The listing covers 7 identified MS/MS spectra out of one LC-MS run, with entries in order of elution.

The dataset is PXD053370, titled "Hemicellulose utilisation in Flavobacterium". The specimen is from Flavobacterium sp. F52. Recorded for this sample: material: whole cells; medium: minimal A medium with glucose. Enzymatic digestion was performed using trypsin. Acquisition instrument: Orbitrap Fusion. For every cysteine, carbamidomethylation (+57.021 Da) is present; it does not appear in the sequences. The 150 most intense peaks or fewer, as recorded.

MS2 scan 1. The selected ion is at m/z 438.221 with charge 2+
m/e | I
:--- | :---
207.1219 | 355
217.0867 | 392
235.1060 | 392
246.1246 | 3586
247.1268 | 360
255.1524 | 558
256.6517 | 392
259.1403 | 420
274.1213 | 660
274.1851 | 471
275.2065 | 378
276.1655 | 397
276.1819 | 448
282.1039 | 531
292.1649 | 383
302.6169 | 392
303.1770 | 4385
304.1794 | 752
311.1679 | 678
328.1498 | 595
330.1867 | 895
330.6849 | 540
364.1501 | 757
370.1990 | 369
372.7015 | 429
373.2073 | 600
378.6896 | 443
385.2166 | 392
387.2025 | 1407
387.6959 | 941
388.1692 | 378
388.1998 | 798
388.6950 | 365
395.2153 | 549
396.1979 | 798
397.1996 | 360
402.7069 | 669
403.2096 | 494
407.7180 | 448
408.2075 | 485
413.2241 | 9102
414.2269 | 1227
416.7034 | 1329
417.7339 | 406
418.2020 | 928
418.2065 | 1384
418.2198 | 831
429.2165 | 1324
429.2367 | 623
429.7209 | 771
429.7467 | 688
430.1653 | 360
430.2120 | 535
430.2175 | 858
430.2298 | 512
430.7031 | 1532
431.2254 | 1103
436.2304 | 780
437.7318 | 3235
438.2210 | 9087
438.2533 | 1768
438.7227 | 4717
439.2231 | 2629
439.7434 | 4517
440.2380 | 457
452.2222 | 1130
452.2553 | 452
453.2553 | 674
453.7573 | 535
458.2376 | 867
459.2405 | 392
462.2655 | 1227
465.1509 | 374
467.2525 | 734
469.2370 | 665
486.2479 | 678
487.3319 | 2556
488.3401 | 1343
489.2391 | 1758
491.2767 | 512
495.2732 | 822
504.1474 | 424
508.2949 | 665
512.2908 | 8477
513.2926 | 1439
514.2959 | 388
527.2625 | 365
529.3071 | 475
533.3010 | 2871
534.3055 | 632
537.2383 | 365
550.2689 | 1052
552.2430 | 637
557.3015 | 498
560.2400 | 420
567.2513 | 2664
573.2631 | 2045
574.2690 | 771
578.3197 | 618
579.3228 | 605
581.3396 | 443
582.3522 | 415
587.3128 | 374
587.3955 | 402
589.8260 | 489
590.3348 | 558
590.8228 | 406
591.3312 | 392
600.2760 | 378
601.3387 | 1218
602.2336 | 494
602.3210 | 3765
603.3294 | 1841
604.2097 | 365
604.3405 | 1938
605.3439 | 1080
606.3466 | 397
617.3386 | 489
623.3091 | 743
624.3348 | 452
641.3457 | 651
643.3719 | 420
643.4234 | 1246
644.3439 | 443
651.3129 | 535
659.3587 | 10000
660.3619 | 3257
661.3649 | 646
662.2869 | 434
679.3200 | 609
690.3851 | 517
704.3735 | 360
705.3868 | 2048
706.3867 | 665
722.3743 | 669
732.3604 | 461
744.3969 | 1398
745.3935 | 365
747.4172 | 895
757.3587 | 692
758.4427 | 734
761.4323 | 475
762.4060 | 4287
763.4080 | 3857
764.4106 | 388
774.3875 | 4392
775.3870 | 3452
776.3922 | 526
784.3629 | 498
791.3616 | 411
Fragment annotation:
mz,ion
276.1655,y2 +TR
413.2241,y3 +H
512.2908,y4 +V
256.6517,y4++
659.3587,y5 +F
330.1867,y5++
774.3875,y6 +D
387.6959,y6++
364.1501,b3 +TDF
600.2760,b5 +VH
259.1403,y2-NH3
395.2153,y3-H2O
396.1979,y3-NH3
495.2732,y4-NH3
641.3457,y5-H2O
757.3587,y6-NH3
378.6896,y6-H2O++
429.2165,precursor-H2O++
438.2210,precursor++
330.6849,y5++ isotope
388.1998,y6++ isotope
397.1996,y3-NH3 isotope
414.2269,y3 isotope
429.7209,precursor-H2O++ isotope
438.7227,precursor++ isotope
439.2231,precursor++ 2nd isotope
513.2926,y4 isotope
514.2959,y4 2nd isotope
660.3619,y5 isotope
661.3649,y5 2nd isotope
775.3870,y6 isotope
776.3922,y6 2nd isotope
Best candidate: TDFVHTR, 98%
Modified residues: none; Monoisotopic mass: 874.4297 Da; Bond coverage: 5 of 6; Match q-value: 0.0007

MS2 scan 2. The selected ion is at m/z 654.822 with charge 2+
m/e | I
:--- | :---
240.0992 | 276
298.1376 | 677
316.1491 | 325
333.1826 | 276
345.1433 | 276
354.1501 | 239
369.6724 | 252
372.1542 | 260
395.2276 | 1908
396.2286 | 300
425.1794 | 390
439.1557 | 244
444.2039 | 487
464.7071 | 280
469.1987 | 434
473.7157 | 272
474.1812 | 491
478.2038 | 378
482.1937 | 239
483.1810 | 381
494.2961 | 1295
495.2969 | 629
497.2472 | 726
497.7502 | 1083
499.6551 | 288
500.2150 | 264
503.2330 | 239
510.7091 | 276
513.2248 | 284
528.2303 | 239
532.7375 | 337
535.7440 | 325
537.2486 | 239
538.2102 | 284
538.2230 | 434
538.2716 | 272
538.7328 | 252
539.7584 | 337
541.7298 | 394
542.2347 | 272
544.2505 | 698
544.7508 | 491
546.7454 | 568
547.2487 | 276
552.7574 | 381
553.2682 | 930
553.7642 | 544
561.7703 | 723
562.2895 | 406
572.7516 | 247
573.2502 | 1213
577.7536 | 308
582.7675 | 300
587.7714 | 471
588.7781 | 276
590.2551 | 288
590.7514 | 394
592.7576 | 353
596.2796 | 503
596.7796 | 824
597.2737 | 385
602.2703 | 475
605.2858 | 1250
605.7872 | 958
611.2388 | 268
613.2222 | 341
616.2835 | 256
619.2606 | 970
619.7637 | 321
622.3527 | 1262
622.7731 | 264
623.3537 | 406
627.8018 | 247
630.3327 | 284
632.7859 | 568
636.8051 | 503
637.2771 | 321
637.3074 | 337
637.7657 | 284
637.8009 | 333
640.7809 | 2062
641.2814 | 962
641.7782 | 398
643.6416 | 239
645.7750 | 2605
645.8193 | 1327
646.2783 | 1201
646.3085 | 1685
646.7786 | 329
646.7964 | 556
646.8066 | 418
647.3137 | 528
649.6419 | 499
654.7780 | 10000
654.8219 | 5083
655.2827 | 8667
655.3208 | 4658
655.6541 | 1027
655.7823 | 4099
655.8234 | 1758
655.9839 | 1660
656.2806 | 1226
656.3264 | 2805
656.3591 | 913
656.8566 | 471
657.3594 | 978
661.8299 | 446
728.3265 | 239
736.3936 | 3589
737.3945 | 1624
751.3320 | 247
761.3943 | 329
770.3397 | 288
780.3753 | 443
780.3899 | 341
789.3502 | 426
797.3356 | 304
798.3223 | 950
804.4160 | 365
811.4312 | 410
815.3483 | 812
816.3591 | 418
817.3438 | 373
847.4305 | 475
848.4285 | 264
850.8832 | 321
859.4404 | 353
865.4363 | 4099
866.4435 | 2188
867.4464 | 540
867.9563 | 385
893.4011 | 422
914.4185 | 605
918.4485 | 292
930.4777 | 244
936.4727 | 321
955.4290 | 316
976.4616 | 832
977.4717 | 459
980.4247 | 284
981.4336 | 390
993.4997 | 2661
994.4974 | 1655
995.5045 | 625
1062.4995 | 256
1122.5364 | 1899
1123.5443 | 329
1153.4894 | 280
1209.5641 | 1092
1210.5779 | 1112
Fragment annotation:
mz,ion
395.2276,y3 +FTK
494.2961,y4 +V
622.3527,y5 +Q
736.3936,y6 +N
865.4363,y7 +E
993.4997,y8 +Q
497.2472,y8++
1122.5364,y9 +E
561.7703,y9++
1209.5641,y10 +S
605.2858,y10++
316.1491,b3 +VSE
444.2039,b4 +Q
573.2502,b5 +E
815.3483,b7 +NQ
914.4185,b8 +V
847.4305,y7-H2O
976.4616,y8-NH3
552.7574,y9-H2O++
553.2682,y9-NH3++
596.2796,y10-H2O++
596.7796,y10-NH3++
298.1376,b3-H2O
797.3356,b7-H2O
798.3223,b7-NH3
645.8193,precursor-H2O++
646.3085,precursor-NH3++
654.8219,precursor++
474.1812,internal SEQE
396.2286,y3 isotope
495.2969,y4 isotope
605.7872,y10++ isotope
623.3537,y5 isotope
646.8066,precursor-NH3++ isotope
647.3137,precursor-NH3++ 2nd isotope
655.3208,precursor++ isotope
655.8234,precursor++ 2nd isotope
656.3264,precursor++ 3rd isotope
737.3945,y6 isotope
816.3591,b7 isotope
848.4285,y7-H2O isotope
866.4435,y7 isotope
867.4464,y7 2nd isotope
977.4717,y8-NH3 isotope
994.4974,y8 isotope
995.5045,y8 2nd isotope
1123.5443,y9 isotope
1210.5779,y10 isotope
Best candidate: VSEQENQVFTK, 99%
Modified residues: none; Monoisotopic mass: 1307.6357 Da; Bond coverage: 8 of 10; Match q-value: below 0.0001

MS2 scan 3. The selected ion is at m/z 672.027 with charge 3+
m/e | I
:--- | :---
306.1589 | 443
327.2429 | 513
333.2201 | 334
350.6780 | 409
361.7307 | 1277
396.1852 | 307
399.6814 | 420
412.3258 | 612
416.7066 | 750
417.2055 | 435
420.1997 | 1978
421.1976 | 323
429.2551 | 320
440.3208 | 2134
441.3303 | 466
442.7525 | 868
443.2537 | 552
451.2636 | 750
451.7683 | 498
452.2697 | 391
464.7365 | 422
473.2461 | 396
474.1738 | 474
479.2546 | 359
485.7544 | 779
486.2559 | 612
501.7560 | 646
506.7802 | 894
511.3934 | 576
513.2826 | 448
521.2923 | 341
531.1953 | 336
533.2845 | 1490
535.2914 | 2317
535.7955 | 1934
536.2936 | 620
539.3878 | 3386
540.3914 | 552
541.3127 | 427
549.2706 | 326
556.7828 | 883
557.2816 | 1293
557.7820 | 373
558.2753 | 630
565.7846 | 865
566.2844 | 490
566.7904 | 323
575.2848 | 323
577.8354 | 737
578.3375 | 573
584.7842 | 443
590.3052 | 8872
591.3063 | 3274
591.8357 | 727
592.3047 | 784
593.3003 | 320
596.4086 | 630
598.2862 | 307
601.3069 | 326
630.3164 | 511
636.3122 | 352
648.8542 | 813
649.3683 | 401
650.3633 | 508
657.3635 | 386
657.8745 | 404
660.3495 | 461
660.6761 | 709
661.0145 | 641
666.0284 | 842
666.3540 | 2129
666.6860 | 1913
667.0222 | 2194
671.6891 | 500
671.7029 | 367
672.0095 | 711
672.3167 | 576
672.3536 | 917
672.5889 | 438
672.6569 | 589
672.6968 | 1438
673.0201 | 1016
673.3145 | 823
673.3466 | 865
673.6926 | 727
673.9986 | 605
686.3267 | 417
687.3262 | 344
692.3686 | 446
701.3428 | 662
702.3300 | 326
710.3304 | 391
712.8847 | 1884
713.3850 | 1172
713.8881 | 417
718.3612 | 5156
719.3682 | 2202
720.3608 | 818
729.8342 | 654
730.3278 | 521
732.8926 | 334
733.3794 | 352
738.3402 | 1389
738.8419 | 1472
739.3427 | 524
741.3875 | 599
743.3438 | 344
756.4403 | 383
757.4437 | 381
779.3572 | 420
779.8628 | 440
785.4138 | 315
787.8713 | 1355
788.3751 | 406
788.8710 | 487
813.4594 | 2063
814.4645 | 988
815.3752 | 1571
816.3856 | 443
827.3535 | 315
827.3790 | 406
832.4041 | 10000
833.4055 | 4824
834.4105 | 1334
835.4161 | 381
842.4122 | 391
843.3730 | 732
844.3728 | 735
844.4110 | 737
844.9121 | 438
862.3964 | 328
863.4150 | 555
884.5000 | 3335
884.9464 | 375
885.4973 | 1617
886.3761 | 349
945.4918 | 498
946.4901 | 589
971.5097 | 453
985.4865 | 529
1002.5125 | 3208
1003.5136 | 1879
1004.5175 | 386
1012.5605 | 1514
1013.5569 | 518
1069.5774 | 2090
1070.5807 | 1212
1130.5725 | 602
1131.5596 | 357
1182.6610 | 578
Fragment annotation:
mz,ion
306.1589,y2 +MR
420.1997,y3 +N
533.2845,y4 +L
590.3052,y5 +G
718.3612,y6 +Q
832.4041,y7 +N
416.7066,y7++
945.4918,y8 +L
473.2461,y8++
1002.5125,y9 +G
501.7560,y9++
1130.5725,y10 +Q
565.7846,y10++
601.3069,y11++ +A
738.3402,y14++ +GCG
787.8713,y15++ +V
844.4110,y16++ +I
327.2429,b3 +KVV
440.3208,b4 +I
539.3878,b5 +V
596.4086,b6 +G
756.4403,b7 +C
813.4594,b8 +G
884.5000,b9 +A
442.7525,b9++
1012.5605,b10 +Q
506.7802,b10++
1069.5774,b11 +G
535.2914,b11++
1182.6610,b12 +L
591.8357,b12++
648.8542,b13++ +N
712.8847,b14++ +Q
741.3875,b15++ +G
701.3428,y6-NH3
815.3752,y7-NH3
464.7365,y8-NH3++
985.4865,y9-NH3
557.2816,y10-NH3++
729.8342,y14-NH3++
779.3572,y15-NH3++
412.3258,a4
511.3934,a5
666.0284,precursor-H2O+++
666.3540,precursor-NH3+++
417.2055,y7++ isotope
443.2537,b9++ isotope
535.7955,b11++ isotope
536.2936,b11++ 2nd isotope
540.3914,b5 isotope
557.7820,y10-NH3++ isotope
566.2844,y10++ isotope
566.7904,y10++ 2nd isotope
591.3063,y5 isotope
592.3047,y5 2nd isotope
666.6860,precursor-NH3+++ isotope
667.0222,precursor-NH3+++ 2nd isotope
713.3850,b14++ isotope
713.8881,b14++ 2nd isotope
719.3682,y6 isotope
738.8419,y14++ isotope
739.3427,y14++ 2nd isotope
779.8628,y15-NH3++ isotope
788.3751,y15++ isotope
788.8710,y15++ 2nd isotope
814.4645,b8 isotope
816.3856,y7-NH3 isotope
833.4055,y7 isotope
834.4105,y7 2nd isotope
835.4161,y7 3rd isotope
844.9121,y16++ isotope
885.4973,b9 isotope
946.4901,y8 isotope
1003.5136,y9 isotope
1004.5175,y9 2nd isotope
1013.5569,b10 isotope
1070.5807,b11 isotope
Best candidate: KVVIVGCGAQGLNQGLNMR, 99%
Modified residues: only the fixed ones; Monoisotopic mass: 2013.0612 Da; Bond coverage: 15 of 18; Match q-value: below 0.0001

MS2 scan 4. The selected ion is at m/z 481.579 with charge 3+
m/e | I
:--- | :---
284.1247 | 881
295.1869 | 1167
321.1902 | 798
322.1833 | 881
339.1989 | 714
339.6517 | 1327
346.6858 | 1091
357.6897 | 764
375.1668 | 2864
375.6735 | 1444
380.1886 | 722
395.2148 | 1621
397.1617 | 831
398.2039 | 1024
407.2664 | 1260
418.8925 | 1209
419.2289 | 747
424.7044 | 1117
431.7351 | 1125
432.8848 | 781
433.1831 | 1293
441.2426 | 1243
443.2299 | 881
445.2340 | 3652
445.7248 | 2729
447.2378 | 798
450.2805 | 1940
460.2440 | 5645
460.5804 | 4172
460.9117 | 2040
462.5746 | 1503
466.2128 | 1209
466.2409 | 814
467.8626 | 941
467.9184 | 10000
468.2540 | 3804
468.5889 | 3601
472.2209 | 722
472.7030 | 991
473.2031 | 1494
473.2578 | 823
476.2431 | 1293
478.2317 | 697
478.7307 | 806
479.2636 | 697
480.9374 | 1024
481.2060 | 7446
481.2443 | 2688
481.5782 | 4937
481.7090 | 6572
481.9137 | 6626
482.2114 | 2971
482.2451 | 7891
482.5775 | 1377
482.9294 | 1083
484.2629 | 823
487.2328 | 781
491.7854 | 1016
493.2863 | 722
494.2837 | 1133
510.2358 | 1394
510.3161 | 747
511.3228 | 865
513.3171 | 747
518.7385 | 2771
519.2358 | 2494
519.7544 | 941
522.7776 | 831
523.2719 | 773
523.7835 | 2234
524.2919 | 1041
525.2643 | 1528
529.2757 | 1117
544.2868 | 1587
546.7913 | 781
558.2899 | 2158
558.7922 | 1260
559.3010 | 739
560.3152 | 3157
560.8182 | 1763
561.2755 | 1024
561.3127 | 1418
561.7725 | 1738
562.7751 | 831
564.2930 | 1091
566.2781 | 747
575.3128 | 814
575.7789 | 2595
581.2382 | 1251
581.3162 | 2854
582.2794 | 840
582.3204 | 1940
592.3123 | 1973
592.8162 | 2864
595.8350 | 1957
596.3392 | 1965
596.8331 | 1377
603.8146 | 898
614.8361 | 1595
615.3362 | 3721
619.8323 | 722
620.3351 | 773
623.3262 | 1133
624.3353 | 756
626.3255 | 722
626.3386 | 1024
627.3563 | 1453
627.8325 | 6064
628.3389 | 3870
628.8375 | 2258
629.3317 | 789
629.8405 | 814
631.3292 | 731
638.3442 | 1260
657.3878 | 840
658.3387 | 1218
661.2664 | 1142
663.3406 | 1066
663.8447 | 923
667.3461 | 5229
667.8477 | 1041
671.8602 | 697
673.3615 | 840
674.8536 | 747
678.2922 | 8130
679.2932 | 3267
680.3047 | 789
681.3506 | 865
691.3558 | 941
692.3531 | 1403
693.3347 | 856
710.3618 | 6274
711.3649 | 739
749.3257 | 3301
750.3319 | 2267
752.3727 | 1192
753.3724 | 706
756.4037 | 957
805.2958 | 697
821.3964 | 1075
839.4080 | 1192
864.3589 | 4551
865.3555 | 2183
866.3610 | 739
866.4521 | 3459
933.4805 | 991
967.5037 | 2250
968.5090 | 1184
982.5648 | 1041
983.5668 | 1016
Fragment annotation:
mz,ion
407.2664,y3 +LFK
691.3558,y5 +HM[Oxidation]
933.4805,y7 +LE
523.7835,y8++ +L
592.3123,y9++ +H
395.2148,y9+++
627.8325,y10++ +A
418.8925,y10+++
397.1617,b4
510.2358,b5 +L
623.3262,b6 +L
752.3727,b7 +E
518.7385,b9++ +HM[Oxidation]
627.3563,y5-CH4SO
756.4037,y6-CH4SO
982.5648,y8-CH4SO
491.7854,y8-CH4SO++
560.3152,y9-CH4SO++
595.8350,y10-CH4SO++
566.2781,b10-H2O++
460.2440,precursor-CH4SO+++
481.5782,precursor+++
419.2289,y10+++ isotope
460.5804,precursor-CH4SO+++ isotope
460.9117,precursor-CH4SO+++ 2nd isotope
481.9137,precursor+++ isotope
482.2451,precursor+++ 2nd isotope
482.5775,precursor+++ 3rd isotope
519.2358,b9++ isotope
560.8182,y9-CH4SO++ isotope
592.8162,y9++ isotope
596.3392,y10-CH4SO++ isotope
624.3353,b6 isotope
628.3389,y10++ isotope
628.8375,y10++ 2nd isotope
753.3724,b7 isotope
983.5668,y8-CH4SO isotope
Best candidate: GMAHLLEHM[Oxidation]LFK, 90%
Modified residues: oxidation on M9; Monoisotopic mass: 1441.7210 Da; Bond coverage: 7 of 11; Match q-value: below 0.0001

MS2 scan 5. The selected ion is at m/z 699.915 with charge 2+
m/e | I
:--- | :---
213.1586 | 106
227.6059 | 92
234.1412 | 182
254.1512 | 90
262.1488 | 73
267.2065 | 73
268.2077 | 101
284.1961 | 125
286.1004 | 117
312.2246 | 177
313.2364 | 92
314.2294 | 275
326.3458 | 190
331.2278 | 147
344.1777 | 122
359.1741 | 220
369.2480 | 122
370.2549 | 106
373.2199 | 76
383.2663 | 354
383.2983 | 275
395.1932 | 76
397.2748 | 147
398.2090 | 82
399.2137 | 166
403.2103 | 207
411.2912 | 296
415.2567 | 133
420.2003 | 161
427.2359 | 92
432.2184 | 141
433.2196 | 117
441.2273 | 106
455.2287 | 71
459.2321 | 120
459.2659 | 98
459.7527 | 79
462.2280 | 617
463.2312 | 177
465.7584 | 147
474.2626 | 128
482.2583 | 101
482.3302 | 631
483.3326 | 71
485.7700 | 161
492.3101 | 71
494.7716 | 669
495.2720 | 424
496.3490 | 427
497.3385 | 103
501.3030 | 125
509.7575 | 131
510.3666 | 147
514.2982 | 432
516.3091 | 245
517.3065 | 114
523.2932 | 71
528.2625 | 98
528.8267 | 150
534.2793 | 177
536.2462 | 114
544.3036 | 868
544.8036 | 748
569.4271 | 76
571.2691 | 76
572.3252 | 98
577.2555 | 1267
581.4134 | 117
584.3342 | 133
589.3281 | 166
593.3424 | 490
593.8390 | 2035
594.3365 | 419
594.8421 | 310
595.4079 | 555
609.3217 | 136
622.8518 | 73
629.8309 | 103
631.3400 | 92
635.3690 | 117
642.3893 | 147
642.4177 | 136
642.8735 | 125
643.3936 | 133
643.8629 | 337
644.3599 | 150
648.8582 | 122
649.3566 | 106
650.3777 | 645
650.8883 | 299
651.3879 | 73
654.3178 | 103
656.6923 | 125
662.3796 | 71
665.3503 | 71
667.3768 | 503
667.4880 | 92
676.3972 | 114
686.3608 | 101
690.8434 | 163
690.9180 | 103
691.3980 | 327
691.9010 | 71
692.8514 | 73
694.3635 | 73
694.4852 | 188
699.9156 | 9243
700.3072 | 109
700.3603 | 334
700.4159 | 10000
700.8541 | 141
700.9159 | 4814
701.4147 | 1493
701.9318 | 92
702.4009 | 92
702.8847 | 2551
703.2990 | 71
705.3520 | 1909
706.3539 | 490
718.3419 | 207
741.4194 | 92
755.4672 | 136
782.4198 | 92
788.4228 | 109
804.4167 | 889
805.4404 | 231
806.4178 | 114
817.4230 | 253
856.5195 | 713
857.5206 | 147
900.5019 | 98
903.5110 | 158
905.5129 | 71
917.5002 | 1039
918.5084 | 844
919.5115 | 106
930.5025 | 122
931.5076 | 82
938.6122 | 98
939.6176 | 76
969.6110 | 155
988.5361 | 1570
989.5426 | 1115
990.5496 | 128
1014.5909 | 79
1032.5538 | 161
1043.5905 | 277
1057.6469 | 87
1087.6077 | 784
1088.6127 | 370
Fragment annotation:
mz,ion
262.1488,y2 +SR
462.2280,y4 +EA
577.2555,y5 +D
705.3520,y6 +K
804.4167,y7 +V
917.5002,y8 +L
988.5361,y9 +A
494.7716,y9++
1087.6077,y10 +V
544.3036,y10++
593.8390,y11++ +V
650.3777,y12++ +L
213.1586,b2 +VL
312.2246,b3 +V
411.2912,b4 +V
482.3302,b5 +A
595.4079,b6 +L
694.4852,b7 +V
344.1777,y6-H2O++
485.7700,y9-H2O++
383.2983,a4
690.9180,precursor-H2O++
691.3980,precursor-NH3++
699.9156,precursor++
284.1961,internal VAL
463.2312,y4 isotope
483.3326,b5 isotope
495.2720,y9++ isotope
544.8036,y10++ isotope
594.3365,y11++ isotope
594.8421,y11++ 2nd isotope
691.9010,precursor-NH3++ isotope
700.4159,precursor++ isotope
700.9159,precursor++ 2nd isotope
701.4147,precursor++ 3rd isotope
706.3539,y6 isotope
918.5084,y8 isotope
919.5115,y8 2nd isotope
989.5426,y9 isotope
990.5496,y9 2nd isotope
1088.6127,y10 isotope
Best candidate: VLVVALVKDEASR, 99%
Modified residues: none; Monoisotopic mass: 1397.8242 Da; Bond coverage: 10 of 12; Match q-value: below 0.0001

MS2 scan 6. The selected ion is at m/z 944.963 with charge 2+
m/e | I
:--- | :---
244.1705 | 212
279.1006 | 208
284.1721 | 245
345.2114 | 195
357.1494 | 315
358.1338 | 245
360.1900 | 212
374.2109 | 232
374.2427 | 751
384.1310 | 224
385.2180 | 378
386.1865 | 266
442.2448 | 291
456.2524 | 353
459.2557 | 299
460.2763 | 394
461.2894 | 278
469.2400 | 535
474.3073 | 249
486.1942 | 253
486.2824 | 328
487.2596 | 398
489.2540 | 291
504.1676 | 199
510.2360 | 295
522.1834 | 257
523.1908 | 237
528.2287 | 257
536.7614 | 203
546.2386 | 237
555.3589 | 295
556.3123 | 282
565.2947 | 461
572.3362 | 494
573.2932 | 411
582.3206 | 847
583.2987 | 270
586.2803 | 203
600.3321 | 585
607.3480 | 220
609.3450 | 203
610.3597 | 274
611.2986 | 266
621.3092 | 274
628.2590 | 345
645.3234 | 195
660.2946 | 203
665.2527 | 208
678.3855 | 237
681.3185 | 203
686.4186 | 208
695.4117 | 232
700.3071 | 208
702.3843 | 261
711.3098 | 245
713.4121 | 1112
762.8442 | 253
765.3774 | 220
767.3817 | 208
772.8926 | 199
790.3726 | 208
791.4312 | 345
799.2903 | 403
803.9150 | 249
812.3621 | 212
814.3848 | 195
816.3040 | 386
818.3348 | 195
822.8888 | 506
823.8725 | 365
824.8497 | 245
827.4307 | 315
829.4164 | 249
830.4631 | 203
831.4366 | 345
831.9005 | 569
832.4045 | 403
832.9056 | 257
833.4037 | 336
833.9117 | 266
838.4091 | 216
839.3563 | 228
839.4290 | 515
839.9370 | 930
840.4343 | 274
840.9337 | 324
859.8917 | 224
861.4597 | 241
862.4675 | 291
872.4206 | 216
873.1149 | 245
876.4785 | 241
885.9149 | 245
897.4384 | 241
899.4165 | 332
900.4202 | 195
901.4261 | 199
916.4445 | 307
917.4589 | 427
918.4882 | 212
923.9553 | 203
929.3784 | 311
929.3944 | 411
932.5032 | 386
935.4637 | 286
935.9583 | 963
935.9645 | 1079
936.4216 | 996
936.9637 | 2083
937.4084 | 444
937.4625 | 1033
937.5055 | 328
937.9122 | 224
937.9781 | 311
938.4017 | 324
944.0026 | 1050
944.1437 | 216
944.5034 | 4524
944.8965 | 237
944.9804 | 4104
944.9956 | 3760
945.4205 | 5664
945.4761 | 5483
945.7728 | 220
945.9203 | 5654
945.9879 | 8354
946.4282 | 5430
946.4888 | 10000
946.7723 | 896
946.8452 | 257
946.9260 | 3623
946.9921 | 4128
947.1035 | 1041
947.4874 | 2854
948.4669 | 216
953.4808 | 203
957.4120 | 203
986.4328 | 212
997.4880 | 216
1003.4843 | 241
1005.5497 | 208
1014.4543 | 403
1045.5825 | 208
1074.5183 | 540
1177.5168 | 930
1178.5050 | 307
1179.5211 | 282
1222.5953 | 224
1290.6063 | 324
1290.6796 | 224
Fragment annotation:
mz,ion
374.2427,y3 +LNK
861.4597,y8
932.5032,y9 +A
546.2386,b5
957.4120,b8 +YTF
528.2287,b5-H2O
935.9583,precursor-H2O++
Best candidate: SELTDYTFAASETVLNK, 90%
Modified residues: none; Monoisotopic mass: 1887.9102 Da; Bond coverage: 4 of 16; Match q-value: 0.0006

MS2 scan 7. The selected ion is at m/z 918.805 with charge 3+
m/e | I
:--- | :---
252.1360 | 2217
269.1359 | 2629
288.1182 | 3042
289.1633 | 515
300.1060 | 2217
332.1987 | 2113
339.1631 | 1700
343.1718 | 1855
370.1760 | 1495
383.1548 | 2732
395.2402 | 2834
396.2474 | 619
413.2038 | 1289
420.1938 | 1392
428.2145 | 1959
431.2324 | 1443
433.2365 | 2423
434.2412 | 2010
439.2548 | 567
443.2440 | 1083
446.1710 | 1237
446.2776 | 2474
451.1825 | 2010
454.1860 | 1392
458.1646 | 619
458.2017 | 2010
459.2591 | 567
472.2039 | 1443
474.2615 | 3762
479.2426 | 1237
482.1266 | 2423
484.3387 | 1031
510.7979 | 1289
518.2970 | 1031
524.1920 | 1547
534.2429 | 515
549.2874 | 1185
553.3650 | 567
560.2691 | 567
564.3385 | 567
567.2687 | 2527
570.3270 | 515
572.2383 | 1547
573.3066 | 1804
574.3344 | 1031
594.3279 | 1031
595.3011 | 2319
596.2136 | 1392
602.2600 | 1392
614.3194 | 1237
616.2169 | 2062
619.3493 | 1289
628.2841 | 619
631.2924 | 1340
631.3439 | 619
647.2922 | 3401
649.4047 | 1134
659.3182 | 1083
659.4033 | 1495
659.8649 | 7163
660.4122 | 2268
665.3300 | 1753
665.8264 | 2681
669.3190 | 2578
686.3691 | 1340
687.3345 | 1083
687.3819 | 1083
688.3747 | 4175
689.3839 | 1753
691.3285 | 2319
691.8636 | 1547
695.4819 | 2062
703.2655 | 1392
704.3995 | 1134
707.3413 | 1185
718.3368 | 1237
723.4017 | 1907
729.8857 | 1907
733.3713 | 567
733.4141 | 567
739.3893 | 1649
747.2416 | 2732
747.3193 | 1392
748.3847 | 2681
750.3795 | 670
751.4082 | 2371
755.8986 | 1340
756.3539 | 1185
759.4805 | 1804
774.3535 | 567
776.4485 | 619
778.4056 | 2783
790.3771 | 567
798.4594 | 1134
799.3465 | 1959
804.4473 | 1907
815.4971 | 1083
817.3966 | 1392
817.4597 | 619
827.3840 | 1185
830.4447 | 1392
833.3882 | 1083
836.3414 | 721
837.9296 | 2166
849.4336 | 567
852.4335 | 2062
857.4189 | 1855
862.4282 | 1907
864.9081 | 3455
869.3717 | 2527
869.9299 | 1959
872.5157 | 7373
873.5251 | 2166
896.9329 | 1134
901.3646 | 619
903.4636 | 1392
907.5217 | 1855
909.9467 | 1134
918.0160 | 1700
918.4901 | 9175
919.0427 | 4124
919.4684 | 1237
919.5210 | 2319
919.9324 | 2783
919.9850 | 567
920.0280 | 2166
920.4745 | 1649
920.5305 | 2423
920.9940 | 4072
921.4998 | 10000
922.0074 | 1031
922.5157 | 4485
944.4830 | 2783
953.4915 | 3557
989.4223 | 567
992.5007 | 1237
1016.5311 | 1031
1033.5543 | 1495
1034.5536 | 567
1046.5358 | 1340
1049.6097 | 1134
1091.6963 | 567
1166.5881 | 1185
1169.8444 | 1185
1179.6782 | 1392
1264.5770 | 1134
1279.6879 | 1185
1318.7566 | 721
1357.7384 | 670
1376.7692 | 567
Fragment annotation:
mz,ion
433.2365,y4
659.4033,y6 +LI
815.4971,y8 +GV
872.5157,y9 +G
688.3747,y14++
953.4915,y19++
778.4056,b7
849.4336,b8 +A
920.4745,b9 +A
1033.5543,b10 +L
798.4594,y8-NH3
631.3439,y13-NH3++
1357.7384,y14-H2O
817.3966,y16-NH3++
852.4335,y17-H2O++
944.4830,y19-H2O++
413.2038,b4-H2O
647.2922,b6-H2O
873.5251,y9 isotope
1034.5536,b10 isotope
Best candidate: TISEAYLAALACDPTSAFGGVLIANTK, 90%
Modified residues: only the fixed ones; Monoisotopic mass: 2753.3946 Da; Bond coverage: 9 of 26; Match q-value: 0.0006